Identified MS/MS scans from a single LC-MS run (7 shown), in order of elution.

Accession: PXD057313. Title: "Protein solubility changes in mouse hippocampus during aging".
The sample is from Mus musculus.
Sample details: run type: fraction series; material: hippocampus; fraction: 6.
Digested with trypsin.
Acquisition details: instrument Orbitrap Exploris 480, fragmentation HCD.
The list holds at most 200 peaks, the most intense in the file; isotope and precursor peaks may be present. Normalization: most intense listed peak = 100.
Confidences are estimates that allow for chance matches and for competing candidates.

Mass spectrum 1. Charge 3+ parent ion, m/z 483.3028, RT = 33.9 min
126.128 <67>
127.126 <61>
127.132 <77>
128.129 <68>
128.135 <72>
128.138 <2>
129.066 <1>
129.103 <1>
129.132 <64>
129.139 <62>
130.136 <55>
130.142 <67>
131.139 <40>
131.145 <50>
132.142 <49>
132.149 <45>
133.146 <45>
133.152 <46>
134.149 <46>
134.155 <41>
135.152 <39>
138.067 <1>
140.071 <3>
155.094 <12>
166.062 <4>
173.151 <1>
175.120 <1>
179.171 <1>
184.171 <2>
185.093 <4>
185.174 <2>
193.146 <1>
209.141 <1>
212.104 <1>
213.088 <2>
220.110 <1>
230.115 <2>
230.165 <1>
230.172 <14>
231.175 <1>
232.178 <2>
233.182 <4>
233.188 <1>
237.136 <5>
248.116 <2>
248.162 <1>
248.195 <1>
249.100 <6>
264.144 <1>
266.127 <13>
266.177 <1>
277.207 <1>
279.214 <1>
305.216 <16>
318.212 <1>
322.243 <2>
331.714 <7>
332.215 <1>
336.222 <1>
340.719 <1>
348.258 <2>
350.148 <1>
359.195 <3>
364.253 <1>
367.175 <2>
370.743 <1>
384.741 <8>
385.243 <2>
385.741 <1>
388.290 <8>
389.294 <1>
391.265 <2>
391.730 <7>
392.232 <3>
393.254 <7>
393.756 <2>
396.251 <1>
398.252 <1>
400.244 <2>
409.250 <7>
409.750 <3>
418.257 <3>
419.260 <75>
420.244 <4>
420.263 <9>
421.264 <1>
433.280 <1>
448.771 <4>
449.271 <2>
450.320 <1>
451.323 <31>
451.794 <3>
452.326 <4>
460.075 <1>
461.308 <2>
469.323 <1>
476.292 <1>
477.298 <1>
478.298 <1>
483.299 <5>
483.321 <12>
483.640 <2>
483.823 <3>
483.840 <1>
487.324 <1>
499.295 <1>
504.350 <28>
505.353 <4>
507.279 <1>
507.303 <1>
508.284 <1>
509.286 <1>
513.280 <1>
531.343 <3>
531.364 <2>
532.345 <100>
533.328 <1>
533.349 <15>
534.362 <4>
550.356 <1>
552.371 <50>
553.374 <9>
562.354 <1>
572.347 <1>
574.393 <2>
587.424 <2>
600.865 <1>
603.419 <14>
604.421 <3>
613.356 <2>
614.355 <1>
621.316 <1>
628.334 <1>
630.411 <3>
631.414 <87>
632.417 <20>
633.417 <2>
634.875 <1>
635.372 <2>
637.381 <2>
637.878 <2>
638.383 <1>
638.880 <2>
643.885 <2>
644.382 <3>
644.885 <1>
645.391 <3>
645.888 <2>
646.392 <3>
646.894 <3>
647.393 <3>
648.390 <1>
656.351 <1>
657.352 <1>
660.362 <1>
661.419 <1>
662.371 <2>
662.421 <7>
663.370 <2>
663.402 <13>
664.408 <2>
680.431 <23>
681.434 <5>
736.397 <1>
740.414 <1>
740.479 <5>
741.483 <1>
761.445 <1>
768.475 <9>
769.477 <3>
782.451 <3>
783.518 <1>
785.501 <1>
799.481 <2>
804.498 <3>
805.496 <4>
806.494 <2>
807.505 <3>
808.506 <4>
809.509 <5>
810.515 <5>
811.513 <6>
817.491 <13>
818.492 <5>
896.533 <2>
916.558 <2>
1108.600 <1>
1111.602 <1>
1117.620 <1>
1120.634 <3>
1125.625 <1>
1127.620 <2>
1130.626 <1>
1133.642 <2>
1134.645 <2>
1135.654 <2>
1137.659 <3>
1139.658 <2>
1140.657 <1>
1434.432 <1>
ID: [TMTpro]-NIVHQTK[TMTpro]
Estimated confidence: confident, 99%
Ions assigned: reporter at 126.128, reporter at 127.126, reporter at 127.132, reporter at 128.129, reporter at 128.135, reporter at 128.138, reporter at 129.132, reporter at 129.139, reporter at 130.136, reporter at 130.142, reporter at 131.139, reporter at 131.145, reporter at 132.142, reporter at 132.149, reporter at 133.146, reporter at 133.152, reporter at 134.149, reporter at 134.155, reporter at 135.152, int(VH-CO) at 209.141, int(QT-H2O) at 212.104, int(QT) at 230.115, int(VH) at 237.136, int(HQ) at 266.127, cleaved tag at 305.216, y3-H2O^2+ at 331.714, y3-H2O^2+ M+1 at 332.215, y3^2+ at 340.719, int(HQT) at 367.175, b4^2+ at 384.741, b4^2+ M+1 at 385.243, b4^2+ M+2 at 385.741, a1 at 391.265, y4-H2O^2+ at 400.244, y4^2+ at 409.250, y4^2+ M+1 at 409.750, b1 at 419.260, b1 M+1 at 420.263, b1 M+2 at 421.264, b5^2+ at 448.771, b5^2+ M+1 at 449.271, y1 at 451.323, y1 M+1 at 452.326, prec-H2O^3+ at 477.298, b6^2+ at 499.295, a2 at 504.350, a2 M+1 at 505.353, b2 at 532.345, b2 M+1 at 533.349, y2-H2O at 534.362, y2 at 552.371, y2 M+1 at 553.374, a3 at 603.419, a3 M+1 at 604.421, b3 at 631.414, b3 M+1 at 632.417, b3 M+2 at 633.417, y3-H2O at 662.421, y3-NH3 at 663.402, y3-NH3 M+1 at 664.408, y3 at 680.431, y3 M+1 at 681.434, a4 at 740.479, a4 M+1 at 741.483, b4 at 768.475, b4 M+1 at 769.477, y4-H2O at 799.481, y4 at 817.491, y4 M+1 at 818.492, b5 at 896.533, y5 at 916.558

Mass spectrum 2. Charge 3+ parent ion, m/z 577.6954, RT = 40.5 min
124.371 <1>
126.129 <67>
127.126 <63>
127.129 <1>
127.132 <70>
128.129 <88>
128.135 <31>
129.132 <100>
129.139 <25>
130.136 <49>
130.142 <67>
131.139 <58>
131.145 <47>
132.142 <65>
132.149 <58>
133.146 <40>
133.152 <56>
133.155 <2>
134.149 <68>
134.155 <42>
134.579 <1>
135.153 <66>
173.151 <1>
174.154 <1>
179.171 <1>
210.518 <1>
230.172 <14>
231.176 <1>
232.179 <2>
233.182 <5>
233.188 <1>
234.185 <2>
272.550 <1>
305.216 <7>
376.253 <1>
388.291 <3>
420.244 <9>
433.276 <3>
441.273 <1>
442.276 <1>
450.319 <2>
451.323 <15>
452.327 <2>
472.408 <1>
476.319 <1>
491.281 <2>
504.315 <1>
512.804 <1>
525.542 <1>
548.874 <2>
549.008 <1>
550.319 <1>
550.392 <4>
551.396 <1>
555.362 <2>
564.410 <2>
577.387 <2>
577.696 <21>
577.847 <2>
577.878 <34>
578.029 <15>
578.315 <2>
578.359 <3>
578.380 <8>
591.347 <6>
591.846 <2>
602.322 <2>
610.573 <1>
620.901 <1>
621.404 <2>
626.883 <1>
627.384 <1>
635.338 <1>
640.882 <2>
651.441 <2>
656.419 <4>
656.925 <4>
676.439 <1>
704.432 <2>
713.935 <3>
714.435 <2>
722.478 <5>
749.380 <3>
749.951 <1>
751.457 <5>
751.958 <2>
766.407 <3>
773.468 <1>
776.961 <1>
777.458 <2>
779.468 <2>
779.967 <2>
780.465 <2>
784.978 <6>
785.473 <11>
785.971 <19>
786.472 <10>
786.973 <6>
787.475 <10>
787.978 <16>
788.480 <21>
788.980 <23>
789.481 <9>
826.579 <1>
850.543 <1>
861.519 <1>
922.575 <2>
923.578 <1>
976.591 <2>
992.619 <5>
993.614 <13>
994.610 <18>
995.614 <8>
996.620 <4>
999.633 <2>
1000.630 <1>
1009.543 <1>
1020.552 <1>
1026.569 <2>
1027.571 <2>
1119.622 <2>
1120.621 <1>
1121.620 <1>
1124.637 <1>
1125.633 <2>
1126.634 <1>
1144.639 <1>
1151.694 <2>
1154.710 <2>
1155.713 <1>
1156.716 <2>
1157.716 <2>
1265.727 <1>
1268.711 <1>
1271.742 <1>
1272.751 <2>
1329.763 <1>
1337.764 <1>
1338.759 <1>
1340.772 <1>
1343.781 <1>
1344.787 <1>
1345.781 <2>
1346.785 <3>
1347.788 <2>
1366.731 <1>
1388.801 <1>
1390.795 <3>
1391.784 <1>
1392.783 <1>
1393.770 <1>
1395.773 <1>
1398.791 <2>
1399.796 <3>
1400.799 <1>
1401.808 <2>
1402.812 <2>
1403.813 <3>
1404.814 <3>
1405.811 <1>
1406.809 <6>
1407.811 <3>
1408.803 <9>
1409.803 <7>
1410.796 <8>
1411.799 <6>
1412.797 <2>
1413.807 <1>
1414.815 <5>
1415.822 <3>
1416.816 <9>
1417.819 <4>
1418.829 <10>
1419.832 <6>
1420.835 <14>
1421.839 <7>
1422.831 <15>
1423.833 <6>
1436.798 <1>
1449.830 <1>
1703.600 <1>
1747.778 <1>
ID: [TMTpro]-DASGNK[TMTpro]VK[TMTpro]
Estimated confidence: fairly confident, 90%
Ions assigned: reporter at 126.129, reporter at 127.126, reporter at 127.129, reporter at 127.132, reporter at 128.129, reporter at 128.135, reporter at 129.132, reporter at 129.139, reporter at 130.136, reporter at 130.142, reporter at 131.139, reporter at 131.145, reporter at 132.142, reporter at 132.149, reporter at 133.146, reporter at 133.152, reporter at 133.155, reporter at 134.149, reporter at 134.155, reporter at 135.153, cleaved tag at 305.216, b1 at 420.244, y1 at 451.323, y1 M+1 at 452.327, b2 at 491.281, y4^2+ at 548.874, a3 at 550.319, y2 at 550.392, y2 M+1 at 551.396, prec^3+ at 577.696, prec^3+ M+1 at 578.029, prec^3+ M+2 at 578.359, b6^2+ at 591.347, b6^2+ M+1 at 591.846, y6^2+ at 620.901, b4 at 635.338, b7^2+ at 640.882, y7^2+ at 656.419, y7^2+ M+1 at 656.925, b5 at 749.380

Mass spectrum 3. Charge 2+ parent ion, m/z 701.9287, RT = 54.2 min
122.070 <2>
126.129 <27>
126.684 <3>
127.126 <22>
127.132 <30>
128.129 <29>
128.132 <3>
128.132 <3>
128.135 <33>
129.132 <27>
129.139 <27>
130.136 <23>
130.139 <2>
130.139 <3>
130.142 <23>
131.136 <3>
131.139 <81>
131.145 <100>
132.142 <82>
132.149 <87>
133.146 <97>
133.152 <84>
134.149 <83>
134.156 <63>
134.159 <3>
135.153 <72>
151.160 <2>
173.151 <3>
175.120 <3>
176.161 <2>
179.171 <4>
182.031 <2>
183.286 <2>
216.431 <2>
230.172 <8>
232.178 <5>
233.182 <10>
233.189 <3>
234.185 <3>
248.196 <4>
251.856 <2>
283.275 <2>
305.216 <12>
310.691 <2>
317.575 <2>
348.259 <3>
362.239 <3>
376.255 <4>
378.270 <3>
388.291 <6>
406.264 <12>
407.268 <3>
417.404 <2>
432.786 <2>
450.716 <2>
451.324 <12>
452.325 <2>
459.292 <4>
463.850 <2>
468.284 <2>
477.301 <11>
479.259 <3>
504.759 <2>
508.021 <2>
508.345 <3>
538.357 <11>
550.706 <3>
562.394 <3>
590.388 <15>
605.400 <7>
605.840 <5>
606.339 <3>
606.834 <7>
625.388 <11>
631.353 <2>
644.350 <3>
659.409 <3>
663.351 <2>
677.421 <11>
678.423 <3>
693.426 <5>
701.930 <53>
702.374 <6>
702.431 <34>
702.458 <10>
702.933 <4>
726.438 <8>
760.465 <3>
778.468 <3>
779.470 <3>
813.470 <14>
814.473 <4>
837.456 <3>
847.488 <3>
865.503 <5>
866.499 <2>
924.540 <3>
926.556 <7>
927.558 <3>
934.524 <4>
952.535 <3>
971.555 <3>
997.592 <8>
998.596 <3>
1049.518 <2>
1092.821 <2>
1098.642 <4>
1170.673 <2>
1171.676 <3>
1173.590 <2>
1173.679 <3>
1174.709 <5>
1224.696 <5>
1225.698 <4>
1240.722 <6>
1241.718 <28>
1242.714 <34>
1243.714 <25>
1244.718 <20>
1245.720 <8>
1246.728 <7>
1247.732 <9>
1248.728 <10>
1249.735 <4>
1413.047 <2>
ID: [TMTpro]-TALSTSSK[TMTpro]
Estimated confidence: confident, 99%
Ions assigned: reporter at 126.129, reporter at 127.126, reporter at 127.132, reporter at 128.129, reporter at 128.132, reporter at 128.132, reporter at 128.135, reporter at 129.132, reporter at 129.139, reporter at 130.136, reporter at 130.139, reporter at 130.139, reporter at 130.142, reporter at 131.136, reporter at 131.139, reporter at 131.145, reporter at 132.142, reporter at 132.149, reporter at 133.146, reporter at 133.152, reporter at 134.149, reporter at 134.156, reporter at 134.159, reporter at 135.153, cleaved tag at 305.216, a1 at 378.270, b1 at 406.264, b1 M+1 at 407.268, y1 at 451.324, y1 M+1 at 452.325, b2-H2O at 459.292, b2 at 477.301, y2 at 538.357, a3 at 562.394, b3 at 590.388, y3 at 625.388, b4-H2O at 659.409, b4 at 677.421, b4 M+1 at 678.423, prec^2+ at 701.930, prec^2+ M+1 at 702.431, prec^2+ M+2 at 702.933, y4 at 726.438, b5-H2O at 760.465, b5 at 778.468, b5 M+1 at 779.470, y5 at 813.470, y5 M+1 at 814.473, b6-H2O at 847.488, b6 at 865.503, b6 M+1 at 866.499, a7 at 924.540, y6 at 926.556, y6 M+1 at 927.558, b7-H2O at 934.524, b7 at 952.535, y7 at 997.592, y7 M+1 at 998.596

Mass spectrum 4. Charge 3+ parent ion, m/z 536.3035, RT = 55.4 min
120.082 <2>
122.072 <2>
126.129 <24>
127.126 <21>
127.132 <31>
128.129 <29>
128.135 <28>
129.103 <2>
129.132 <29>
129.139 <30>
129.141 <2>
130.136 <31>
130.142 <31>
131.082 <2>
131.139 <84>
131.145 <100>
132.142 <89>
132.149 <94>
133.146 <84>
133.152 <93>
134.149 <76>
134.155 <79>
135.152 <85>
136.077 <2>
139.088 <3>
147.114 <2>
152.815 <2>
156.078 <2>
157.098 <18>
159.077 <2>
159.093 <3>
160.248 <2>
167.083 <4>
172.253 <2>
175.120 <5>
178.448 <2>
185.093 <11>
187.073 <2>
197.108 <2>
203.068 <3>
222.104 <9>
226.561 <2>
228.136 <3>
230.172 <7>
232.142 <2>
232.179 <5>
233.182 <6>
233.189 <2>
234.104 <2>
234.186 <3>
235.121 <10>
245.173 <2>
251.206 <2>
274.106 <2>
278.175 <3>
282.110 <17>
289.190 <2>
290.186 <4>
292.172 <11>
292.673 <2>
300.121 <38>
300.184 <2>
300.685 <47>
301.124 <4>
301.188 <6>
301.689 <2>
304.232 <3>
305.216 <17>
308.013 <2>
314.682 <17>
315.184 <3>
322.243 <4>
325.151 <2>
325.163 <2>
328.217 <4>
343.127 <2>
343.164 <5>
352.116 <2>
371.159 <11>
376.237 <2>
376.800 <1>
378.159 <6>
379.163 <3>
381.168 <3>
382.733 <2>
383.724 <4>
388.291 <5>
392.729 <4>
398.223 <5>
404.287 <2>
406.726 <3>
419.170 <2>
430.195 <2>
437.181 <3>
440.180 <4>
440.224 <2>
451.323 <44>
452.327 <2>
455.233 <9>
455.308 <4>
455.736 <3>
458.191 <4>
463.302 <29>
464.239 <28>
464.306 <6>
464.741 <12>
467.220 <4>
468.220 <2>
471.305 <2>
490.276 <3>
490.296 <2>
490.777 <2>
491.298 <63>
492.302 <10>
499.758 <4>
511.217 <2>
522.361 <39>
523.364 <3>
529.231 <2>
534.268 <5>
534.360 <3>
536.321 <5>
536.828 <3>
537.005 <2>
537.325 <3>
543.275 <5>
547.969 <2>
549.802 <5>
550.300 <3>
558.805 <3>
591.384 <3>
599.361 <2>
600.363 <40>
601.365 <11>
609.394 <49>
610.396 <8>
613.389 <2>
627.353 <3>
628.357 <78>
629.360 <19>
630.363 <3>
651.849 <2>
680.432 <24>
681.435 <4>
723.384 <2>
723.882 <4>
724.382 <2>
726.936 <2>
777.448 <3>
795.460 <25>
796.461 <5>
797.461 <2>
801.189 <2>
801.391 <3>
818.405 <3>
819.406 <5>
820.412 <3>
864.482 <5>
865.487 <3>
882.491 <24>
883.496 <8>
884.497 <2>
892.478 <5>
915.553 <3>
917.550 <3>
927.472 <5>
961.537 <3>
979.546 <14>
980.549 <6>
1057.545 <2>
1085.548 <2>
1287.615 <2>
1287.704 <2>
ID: [TMTpro]-WHPSDASAK[TMTpro]
Estimated confidence: confident, 99%
Ions assigned: reporter at 126.129, reporter at 127.126, reporter at 127.132, reporter at 128.129, reporter at 128.135, reporter at 129.132, reporter at 129.139, reporter at 129.141, reporter at 130.136, reporter at 130.142, int(AS-CO) at 131.082, reporter at 131.139, reporter at 131.145, reporter at 132.142, reporter at 132.149, reporter at 133.146, reporter at 133.152, reporter at 134.149, reporter at 134.155, reporter at 135.152, int(PS-CO) at 157.098, int(AS) at 159.077, immonium W at 159.093, int(PS-H2O) at 167.083, int(PS) at 185.093, int(DA) at 187.073, int(SD) at 203.068, int(HP) at 235.121, int(SDA) at 274.106, int(PSD-H2O) at 282.110, int(PSD) at 300.121, int(PSD) M+1 at 301.124, cleaved tag at 305.216, b2^2+ at 314.682, b2^2+ M+1 at 315.184, int(PSDA) at 371.159, b4^2+ at 406.726, int(HPSD) at 437.181, y1 at 451.323, y1 M+1 at 452.327, b5-H2O^2+ at 455.233, b5-H2O^2+ M+1 at 455.736, int(PSDAS) at 458.191, a1 at 463.302, b5^2+ at 464.239, a1 M+1 at 464.306, b5^2+ M+1 at 464.741, y7^2+ at 490.276, y7^2+ M+1 at 490.777, b1 at 491.298, b1 M+1 at 492.302, b6^2+ at 499.758, y2 at 522.361, y2 M+1 at 523.364, int(PSDASA) at 529.231, b7-H2O^2+ at 534.268, b7^2+ at 543.275, y8-H2O^2+ at 549.802, y8-H2O^2+ M+1 at 550.300, y8^2+ at 558.805, y3-H2O at 591.384, a2 at 600.363, a2 M+1 at 601.365, y3 at 609.394, y3 M+1 at 610.396, b2 at 628.357, b2 M+1 at 629.360, b2 M+2 at 630.363, y4 at 680.432, y4 M+1 at 681.435, y5-H2O at 777.448, y5 at 795.460, y5 M+1 at 796.461, y5 M+2 at 797.461, y6-H2O at 864.482, y6-H2O M+1 at 865.487, y6 at 882.491, y6 M+1 at 883.496, y6 M+2 at 884.497, b5 at 927.472, y7-H2O at 961.537, y7 at 979.546, y7 M+1 at 980.549, a7 at 1057.545, b7 at 1085.548

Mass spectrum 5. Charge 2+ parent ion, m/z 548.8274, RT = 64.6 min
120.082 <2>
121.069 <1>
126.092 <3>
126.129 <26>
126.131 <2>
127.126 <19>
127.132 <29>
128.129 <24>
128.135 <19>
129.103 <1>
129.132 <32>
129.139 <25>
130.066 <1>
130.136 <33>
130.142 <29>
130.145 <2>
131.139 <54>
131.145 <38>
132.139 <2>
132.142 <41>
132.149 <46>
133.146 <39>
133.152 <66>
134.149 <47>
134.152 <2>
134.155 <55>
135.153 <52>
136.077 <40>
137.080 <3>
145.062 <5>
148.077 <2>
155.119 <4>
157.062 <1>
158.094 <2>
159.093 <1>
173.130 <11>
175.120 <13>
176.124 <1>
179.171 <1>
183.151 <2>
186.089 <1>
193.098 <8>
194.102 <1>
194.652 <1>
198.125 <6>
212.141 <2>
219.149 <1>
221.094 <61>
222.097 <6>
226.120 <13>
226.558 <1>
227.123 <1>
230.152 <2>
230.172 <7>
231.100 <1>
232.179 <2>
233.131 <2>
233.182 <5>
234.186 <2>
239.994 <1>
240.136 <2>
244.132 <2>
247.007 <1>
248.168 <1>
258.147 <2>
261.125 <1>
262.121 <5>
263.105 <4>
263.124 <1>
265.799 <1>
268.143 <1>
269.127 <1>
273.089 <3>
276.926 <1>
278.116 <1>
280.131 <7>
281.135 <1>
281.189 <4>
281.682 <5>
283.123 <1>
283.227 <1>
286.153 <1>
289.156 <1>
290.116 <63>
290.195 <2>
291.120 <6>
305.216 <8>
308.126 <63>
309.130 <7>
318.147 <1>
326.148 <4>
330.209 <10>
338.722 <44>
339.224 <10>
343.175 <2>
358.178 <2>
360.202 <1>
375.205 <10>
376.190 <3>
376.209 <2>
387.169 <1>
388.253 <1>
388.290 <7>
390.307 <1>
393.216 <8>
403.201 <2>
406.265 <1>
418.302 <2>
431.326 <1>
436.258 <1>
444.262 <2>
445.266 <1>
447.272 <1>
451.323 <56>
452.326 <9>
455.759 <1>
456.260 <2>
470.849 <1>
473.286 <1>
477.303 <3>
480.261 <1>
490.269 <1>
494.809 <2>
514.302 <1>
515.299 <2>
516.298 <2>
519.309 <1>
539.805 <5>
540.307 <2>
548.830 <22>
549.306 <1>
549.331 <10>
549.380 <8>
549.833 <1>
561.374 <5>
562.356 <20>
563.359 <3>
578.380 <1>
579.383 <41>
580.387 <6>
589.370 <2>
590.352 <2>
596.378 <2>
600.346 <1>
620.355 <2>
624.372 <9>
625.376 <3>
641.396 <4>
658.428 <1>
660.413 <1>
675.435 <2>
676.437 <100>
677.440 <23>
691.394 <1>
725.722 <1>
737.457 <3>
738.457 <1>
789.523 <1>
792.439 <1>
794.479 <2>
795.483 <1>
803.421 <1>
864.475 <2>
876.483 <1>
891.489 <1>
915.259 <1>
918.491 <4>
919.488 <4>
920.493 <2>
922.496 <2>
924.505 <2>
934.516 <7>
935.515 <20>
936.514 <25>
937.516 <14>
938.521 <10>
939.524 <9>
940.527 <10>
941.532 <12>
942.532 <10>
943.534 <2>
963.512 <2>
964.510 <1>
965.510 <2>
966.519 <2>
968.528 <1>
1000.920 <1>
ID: [TMTpro]-TAFLGQR
Estimated confidence: fairly confident, 90%
Ions assigned: immonium F at 120.082, reporter at 126.129, reporter at 126.131, reporter at 127.126, reporter at 127.132, reporter at 128.129, reporter at 128.135, reporter at 129.132, reporter at 129.139, reporter at 130.136, reporter at 130.142, reporter at 130.145, reporter at 131.139, reporter at 131.145, reporter at 132.139, reporter at 132.142, reporter at 132.149, reporter at 133.146, reporter at 133.152, reporter at 134.149, reporter at 134.152, reporter at 134.155, reporter at 135.153, y1-NH3 at 158.094, y1 at 175.120, y1 M+1 at 176.124, y2-NH3 at 286.153, cleaved tag at 305.216, y3-NH3 at 343.175, y3 at 360.202, b1 at 406.265, y4-NH3 at 456.260, y4 at 473.286, b2 at 477.303, prec^2+ at 548.830, prec^2+ M+1 at 549.331, prec^2+ M+2 at 549.833, a3 at 596.378, y5 at 620.355, b3 at 624.372, b3 M+1 at 625.376, y6 at 691.394, b4 at 737.457, b4 M+1 at 738.457, b5 at 794.479, b5 M+1 at 795.483

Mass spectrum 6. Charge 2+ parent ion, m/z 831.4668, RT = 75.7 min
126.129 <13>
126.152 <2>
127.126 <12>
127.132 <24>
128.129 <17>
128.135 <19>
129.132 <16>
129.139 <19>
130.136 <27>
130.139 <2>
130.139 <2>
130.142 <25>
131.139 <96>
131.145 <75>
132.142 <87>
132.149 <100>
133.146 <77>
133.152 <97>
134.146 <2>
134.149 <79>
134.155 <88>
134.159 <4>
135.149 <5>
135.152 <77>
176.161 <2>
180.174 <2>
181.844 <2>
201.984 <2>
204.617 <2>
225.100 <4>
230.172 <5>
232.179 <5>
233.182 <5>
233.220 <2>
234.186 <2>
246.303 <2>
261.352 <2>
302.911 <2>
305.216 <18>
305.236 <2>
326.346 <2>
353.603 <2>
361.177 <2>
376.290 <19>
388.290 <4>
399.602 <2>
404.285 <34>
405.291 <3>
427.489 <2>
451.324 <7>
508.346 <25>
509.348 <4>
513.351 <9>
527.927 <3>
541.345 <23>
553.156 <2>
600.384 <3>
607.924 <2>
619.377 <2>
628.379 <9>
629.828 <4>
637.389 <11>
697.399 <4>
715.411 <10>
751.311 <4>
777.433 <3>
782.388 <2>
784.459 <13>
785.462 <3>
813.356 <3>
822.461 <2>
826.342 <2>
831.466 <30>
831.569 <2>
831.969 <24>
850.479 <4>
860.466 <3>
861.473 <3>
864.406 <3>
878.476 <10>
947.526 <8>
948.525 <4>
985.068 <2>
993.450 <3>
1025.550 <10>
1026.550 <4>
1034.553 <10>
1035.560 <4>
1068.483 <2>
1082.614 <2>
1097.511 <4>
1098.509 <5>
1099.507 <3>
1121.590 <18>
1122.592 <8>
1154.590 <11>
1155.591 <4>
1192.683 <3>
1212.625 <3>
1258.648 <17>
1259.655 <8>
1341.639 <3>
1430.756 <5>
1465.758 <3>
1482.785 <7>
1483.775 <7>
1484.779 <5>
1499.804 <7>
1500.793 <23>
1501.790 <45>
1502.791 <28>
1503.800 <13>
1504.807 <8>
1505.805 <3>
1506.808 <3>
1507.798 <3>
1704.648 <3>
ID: [TMTpro]-VHSSYFEGK[TMTpro]
Estimated confidence: confident, 99%
Ions assigned: reporter at 126.129, reporter at 127.126, reporter at 127.132, reporter at 128.129, reporter at 128.135, reporter at 129.132, reporter at 129.139, reporter at 130.136, reporter at 130.139, reporter at 130.139, reporter at 130.142, reporter at 131.139, reporter at 131.145, reporter at 132.142, reporter at 132.149, reporter at 133.146, reporter at 133.152, reporter at 134.146, reporter at 134.149, reporter at 134.155, reporter at 134.159, reporter at 135.149, reporter at 135.152, int(HS) at 225.100, cleaved tag at 305.216, a1 at 376.290, b1 at 404.285, b1 M+1 at 405.291, y1 at 451.324, y2 at 508.346, y2 M+1 at 509.348, a2 at 513.351, b2 at 541.345, a3 at 600.384, y3-H2O at 619.377, b3 at 628.379, y8^2+ at 629.828, y3 at 637.389, b4-H2O at 697.399, b4 at 715.411, y4 at 784.459, y4 M+1 at 785.462, prec-H2O^2+ at 822.461, prec^2+ at 831.466, prec^2+ M+1 at 831.969, a5 at 850.479, b5-H2O at 860.466, b5-H2O M+1 at 861.473, b5 at 878.476, y5 at 947.526, y5 M+1 at 948.525, b6 at 1025.550, b6 M+1 at 1026.550, y6 at 1034.553, y6 M+1 at 1035.560, y7 at 1121.590, y7 M+1 at 1122.592, b7 at 1154.590, b7 M+1 at 1155.591, y8 at 1258.648, y8 M+1 at 1259.655

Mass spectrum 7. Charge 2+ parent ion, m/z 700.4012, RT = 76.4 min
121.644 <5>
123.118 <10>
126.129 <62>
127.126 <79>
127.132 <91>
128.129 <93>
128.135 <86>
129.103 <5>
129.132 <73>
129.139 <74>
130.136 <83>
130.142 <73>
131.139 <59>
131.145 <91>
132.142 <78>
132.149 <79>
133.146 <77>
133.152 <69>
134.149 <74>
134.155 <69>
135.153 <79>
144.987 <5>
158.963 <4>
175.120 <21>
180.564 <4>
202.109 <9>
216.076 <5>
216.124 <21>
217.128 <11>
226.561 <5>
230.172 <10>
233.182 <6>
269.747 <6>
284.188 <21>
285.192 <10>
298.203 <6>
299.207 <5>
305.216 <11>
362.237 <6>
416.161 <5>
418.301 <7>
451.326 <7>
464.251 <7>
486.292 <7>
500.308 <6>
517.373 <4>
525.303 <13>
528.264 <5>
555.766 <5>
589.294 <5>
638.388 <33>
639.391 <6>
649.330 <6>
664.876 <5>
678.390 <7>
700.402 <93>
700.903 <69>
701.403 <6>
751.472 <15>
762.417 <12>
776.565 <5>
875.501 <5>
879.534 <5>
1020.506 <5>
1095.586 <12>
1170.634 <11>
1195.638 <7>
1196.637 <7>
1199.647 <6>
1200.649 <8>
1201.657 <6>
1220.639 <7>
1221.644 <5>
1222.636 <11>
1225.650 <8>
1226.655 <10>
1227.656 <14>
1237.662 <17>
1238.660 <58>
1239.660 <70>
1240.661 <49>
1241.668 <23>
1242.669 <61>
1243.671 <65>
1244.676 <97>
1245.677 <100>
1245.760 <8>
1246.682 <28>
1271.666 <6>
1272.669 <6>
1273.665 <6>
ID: [TMTpro]-GYLLQGSTTR
Estimated confidence: fairly confident, 90%
Ions assigned: reporter at 126.129, reporter at 127.126, reporter at 127.132, reporter at 128.129, reporter at 128.135, reporter at 129.132, reporter at 129.139, reporter at 130.136, reporter at 130.142, reporter at 131.139, reporter at 131.145, reporter at 132.142, reporter at 132.149, reporter at 133.146, reporter at 133.152, reporter at 134.149, reporter at 134.155, reporter at 135.153, y1 at 175.120, cleaved tag at 305.216, b1 at 362.237, y4 at 464.251, b2 at 525.303, b3 at 638.388, b3 M+1 at 639.391, y6 at 649.330, prec^2+ at 700.402, prec^2+ M+1 at 700.903, prec^2+ M+2 at 701.403, b4 at 751.472, y7 at 762.417, y8 at 875.501, b5 at 879.534